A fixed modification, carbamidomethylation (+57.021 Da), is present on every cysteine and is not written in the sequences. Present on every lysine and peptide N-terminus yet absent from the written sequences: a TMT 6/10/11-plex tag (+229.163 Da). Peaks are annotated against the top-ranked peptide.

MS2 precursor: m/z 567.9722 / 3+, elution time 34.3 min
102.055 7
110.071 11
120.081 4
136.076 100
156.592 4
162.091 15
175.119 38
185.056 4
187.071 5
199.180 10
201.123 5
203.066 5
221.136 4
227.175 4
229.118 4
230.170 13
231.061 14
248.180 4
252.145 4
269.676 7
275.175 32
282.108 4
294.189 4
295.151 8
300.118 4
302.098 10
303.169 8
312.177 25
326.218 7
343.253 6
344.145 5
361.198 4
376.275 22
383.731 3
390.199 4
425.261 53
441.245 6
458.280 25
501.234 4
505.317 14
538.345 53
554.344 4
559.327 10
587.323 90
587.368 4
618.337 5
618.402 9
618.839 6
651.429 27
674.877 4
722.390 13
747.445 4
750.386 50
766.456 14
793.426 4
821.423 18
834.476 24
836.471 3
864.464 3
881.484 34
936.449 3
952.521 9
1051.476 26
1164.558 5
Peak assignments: 136.076: immonium Y; 587.323: b3; 538.345: y4; 425.261: y3; 750.386: b4; 175.119: y1; 881.484: y7; 651.429: y5; 1051.476: b7; 458.280: b2; 312.177: y2; 821.423: b5; 231.061: internal N(deam)D; 766.456: y6; 722.390: a4; 230.170: whole tag; 110.071: immonium H; 559.327: a3; 302.098: internal AN(deam)D; 199.180: internal II-CO; 952.521: y8; 295.151: y2-NH3; 326.218: y5^2+; 269.676: y4^2+; 102.055: immonium E; 343.253: b1; 441.245: y7^2+; 201.123: internal DI-CO; 344.145: internal N(deam)DI; 187.071: internal AN(deam); 1164.558: b8; 203.066: internal N(deam)D-CO; 229.118: internal DI; 227.175: internal II; 156.592: y2^2+; 793.426: a5; 383.731: y6^2+; 936.449: b6; 864.464: y7-NH3
Suggested sequence: LDEYAN(deam)DIIIHR
Chance of being right: 99%
Modified residues: deamidation on N6; Elemental formula: C73[13C]4H121N18[15N]O24; Theoretical neutral mass: 1700.8936 Da; Bonds covered: 11 of 11; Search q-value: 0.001; Protein's organism: Oceanidesulfovibrio marinus

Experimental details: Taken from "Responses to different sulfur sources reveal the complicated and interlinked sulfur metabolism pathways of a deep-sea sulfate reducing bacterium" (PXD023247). The biological source of the sample is Oceanidesulfovibrio marinus. Sample details: run type: fraction series; strain: CS1; material: cells. Protease: trypsin. Instrument: Q Exactive Plus (fragmentation by HCD).